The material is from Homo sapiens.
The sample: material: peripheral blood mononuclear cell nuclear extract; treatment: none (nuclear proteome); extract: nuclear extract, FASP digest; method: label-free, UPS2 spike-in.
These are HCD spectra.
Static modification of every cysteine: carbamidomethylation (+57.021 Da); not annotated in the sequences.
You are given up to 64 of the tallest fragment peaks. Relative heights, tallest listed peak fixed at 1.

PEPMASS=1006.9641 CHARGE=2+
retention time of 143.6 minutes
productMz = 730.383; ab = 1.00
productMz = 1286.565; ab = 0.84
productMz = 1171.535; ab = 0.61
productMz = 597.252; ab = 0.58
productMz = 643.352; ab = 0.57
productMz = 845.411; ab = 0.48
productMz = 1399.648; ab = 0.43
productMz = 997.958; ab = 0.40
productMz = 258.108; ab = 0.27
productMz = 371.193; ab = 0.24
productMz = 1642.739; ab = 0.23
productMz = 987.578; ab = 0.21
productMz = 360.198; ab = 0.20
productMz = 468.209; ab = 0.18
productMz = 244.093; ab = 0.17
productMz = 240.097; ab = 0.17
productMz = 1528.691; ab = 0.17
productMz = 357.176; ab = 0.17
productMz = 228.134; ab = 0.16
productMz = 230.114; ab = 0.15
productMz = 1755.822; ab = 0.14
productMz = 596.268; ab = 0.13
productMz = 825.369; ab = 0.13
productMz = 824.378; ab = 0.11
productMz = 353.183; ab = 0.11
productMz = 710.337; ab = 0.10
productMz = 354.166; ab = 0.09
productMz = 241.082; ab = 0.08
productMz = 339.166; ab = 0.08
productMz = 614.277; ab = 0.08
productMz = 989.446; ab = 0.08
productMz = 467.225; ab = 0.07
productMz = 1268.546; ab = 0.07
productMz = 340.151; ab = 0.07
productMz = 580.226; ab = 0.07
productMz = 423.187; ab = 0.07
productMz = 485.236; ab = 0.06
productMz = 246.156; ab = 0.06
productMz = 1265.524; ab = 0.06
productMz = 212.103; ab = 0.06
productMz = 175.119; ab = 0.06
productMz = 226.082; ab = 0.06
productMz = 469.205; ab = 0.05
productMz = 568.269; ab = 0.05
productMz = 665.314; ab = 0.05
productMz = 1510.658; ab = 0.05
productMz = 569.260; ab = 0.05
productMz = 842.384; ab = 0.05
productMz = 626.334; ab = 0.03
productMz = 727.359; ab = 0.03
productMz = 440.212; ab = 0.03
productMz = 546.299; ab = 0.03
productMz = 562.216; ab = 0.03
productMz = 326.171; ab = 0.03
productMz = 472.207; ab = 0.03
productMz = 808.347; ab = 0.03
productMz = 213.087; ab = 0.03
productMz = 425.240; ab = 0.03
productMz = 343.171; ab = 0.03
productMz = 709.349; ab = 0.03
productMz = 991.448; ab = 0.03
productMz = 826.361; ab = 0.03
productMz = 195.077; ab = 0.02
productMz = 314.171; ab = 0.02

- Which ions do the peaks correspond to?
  [(175.119, "y1 +R"), (246.156, "y2 +A"), (360.198, "y3 +N"), (546.299, "y5 +SV"), (643.352, "y6 +P"), (730.383, "y7 +S"), (845.411, "y8 +D"), (1171.535, "y10 +YY"), (1286.565, "y11 +D"), (1399.648, "y12 +L"), (1528.691, "y13 +E"), (1642.739, "y14 +N"), (1755.822, "y15 +L"), (258.108, "b2 +QE"), (371.193, "b3 +L"), (485.236, "b4 +N"), (614.277, "b5 +E"), (727.359, "b6 +L"), (842.384, "b7 +D"), (343.171, "y3-NH3"), (991.448, "y9-NH3"), (1268.546, "y11-H2O"), (240.097, "b2-H2O"), (241.082, "b2-NH3"), (353.183, "b3-H2O"), (354.166, "b3-NH3"), (467.225, "b4-H2O"), (468.209, "b4-NH3"), (596.268, "b5-H2O"), (597.252, "b5-NH3"), (709.349, "b6-H2O"), (710.337, "b6-NH3"), (824.378, "b7-H2O"), (825.369, "b7-NH3"), (1265.524, "b10-H2O"), (230.114, "a2"), (997.958, "precursor-H2O²⁺"), (226.082, "internal NE-H2O"), (228.134, "internal LN"), (244.093, "internal NE"), (339.166, "internal ELN-H2O"), (357.176, "internal ELN"), (472.207, "internal NELD")]

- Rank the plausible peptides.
  #1 QELNELDYYDSPSVNAR (secure)

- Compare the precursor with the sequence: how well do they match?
  The m/z calculates to 1006.9634, so the error is +0.7 ppm.